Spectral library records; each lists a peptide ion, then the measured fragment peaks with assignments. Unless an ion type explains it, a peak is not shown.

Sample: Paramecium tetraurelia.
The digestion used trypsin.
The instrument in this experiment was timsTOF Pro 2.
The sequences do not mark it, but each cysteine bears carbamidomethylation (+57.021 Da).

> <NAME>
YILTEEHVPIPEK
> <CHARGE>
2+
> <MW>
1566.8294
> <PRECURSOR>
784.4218
M/Z	RelativeIntensity	ion
136.076	0.48	immonium Y
147.112	0.18	y1+
249.159	0.90	a2+
277.154	0.57	b2+
373.208	1.00	y3+
583.342	0.39	y5+
886.420	0.19	b7+
985.492	0.22	b8+
1178.614	0.17	y10+
1195.637	0.18	b10+
1291.675	0.23	y11+
//
Probability correct: 0.99